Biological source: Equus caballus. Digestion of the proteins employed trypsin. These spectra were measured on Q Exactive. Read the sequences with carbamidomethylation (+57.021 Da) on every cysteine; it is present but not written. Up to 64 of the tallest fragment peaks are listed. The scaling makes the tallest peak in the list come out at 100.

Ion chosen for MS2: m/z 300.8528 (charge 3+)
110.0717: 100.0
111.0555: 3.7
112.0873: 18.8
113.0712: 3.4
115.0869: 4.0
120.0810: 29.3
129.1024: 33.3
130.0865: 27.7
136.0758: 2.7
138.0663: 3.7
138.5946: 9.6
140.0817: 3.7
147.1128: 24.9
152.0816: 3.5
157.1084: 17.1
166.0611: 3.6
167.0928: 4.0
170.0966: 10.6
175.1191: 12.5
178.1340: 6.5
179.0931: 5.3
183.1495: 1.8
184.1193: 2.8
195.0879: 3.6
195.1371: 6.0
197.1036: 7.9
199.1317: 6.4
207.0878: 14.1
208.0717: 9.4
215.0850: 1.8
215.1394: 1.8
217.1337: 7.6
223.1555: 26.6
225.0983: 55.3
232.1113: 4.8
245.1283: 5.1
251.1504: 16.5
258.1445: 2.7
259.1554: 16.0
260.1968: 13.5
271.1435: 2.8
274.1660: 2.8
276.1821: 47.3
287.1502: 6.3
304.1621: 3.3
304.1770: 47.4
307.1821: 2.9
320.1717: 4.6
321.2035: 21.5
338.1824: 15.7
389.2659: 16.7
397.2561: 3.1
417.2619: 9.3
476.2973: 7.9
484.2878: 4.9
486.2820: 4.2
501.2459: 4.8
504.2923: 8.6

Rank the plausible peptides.
RFISHIK
Confidence: 0.98
Alternatives: nothing close

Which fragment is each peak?
Imm-H 110.0717
SH internal 225.0983
b2 304.1770
a2 276.1821
y1-H2O 129.1024
Imm-F 120.0810
y1-NH3 130.0865
HI-CO internal 223.1555
y1 147.1128
Imm-R-NH3 112.0873
a3 389.2659
HI internal 251.1504
ISH internal 338.1824
SH-H2O internal 207.0878
y2 260.1968
b3 417.2619
b4 504.2923
a4 476.2973
SH-CO internal 197.1036
y3^2 199.1317
b2-NH3 287.1502
y4 484.2878
ISH-H2O internal 320.1717
b4-H2O 486.2820
y3 397.2561

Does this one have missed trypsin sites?
1 missed: after R1.

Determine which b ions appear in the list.
b2, b3 and b4.

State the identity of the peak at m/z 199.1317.
Peak m/z 199.1317 -> y3^2: the last 3 residues (HIK), charge 2+.